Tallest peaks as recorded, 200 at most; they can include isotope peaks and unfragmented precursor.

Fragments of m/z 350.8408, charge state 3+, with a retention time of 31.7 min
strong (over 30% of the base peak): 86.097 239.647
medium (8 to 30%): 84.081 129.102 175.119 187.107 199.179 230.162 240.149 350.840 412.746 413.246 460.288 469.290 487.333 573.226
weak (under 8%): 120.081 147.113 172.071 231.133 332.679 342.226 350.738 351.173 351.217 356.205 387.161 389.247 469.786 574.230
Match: RDDADFRR, 0.85
PTMs: none; Theoretical neutral mass: 1049.5003 Da; Share of listed intensity explained: 53%; Protein match: Erythronate-4-phosphate dehydrogenase (pdxB, Q88L20); Position in protein: 321-328; Precursor neutral mass: 1049.501 Da; Residues whose order the peaks leave open: R1-D3, A4-D5, F6-R7
Interpreted peaks: 120.08 = imm F | 175.12 = y1 | 231.13 = y3-NH3++ | 239.65 = y3++ | 240.15 = y3++ isotope | 332.68 = y5++ | 350.84 = precursor+++ | 351.17 = precursor+++ isotope | 387.16 = b3 | 573.23 = b5 | 574.23 = b5 isotope

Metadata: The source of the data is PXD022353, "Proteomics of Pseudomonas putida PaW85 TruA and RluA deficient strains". The biological material was derived from Pseudomonas putida KT2440. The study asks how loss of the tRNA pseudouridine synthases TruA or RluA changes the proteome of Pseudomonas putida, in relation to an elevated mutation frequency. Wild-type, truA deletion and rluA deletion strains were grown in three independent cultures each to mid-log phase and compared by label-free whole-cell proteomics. Recorded for this sample: strain: PaW85 (KT2440 isogenic); material: whole cells; genotype: wild type; medium: M9 glucose + casamino acids; time: mid-log phase. The proteins underwent trypsin digestion. Source instrument: LTQ Orbitrap XL.